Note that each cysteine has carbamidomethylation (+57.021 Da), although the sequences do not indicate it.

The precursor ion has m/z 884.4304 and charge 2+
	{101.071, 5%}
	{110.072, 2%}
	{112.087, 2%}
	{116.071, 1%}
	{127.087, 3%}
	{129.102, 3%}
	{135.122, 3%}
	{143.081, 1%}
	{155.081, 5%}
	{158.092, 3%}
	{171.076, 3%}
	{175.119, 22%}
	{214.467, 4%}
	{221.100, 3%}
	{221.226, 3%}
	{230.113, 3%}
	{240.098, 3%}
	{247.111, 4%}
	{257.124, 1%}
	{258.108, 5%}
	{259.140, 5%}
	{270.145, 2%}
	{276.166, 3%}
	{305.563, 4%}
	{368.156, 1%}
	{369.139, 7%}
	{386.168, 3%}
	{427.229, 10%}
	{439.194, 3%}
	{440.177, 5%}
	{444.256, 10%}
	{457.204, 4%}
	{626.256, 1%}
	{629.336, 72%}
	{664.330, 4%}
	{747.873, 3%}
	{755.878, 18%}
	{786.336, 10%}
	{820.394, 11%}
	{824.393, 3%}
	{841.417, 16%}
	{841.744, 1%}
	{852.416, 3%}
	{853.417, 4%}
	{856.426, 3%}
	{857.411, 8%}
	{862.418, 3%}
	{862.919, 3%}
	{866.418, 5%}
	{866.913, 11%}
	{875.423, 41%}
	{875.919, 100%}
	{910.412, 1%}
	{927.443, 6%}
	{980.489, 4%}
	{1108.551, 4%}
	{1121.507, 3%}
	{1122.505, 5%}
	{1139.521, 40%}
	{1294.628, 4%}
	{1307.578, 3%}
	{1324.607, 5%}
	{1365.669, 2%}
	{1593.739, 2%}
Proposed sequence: QEQAWQRPDGQPATR (confidence 0.99)
Molecular formula: C74H114N26O25; Calculated monoisotopic mass: 1766.8448 Da; Bond coverage: 9 of 14; Protein match: Basement membrane-specific heparan sulfate proteoglycan core protein (Hspg2, Q05793); Protein positions: 1060-1074; Species: Mus musculus; Peptide ends: one end was not made by the enzyme
What each peak is: y1 at 175.119; y2 at 276.166; y4 at 444.256; y6 at 629.336; y8 at 841.417; y13 2+ at 755.878; y14 2+ at 820.394; b2 at 258.108; b3 at 386.168; b4 at 457.204; b7 at 927.443; b9 at 1139.521; b11 at 1324.607; b14 at 1593.739; y1-NH3 at 158.092; y2-NH3 at 259.140; y4-NH3 at 427.229; y8-NH3 at 824.393; y9-NH3 at 980.489; y10-NH3 at 1108.551; y11-NH3 at 1294.628; y12-NH3 at 1365.669; b2-H2O at 240.098; b3-H2O at 368.156; b3-NH3 at 369.139; b4-H2O at 439.194; b4-NH3 at 440.177; b5-NH3 at 626.256; b7-NH3 at 910.412; b9-H2O at 1121.507; b9-NH3 at 1122.505; b11-NH3 at 1307.578; a1 at 101.071; a2 at 230.113; parent-H2O 2+ at 875.423; parent-NH3 2+ at 875.919; internal-PAT at 270.145; imm(R-NH3) at 112.087

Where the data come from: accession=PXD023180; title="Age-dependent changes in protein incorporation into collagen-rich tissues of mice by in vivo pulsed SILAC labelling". Sample: Mus musculus. Recorded for this sample: treatment: pulsed SILAC heavy lysine diet. Digest: trypsin. MS/MS fragmentation: HCD.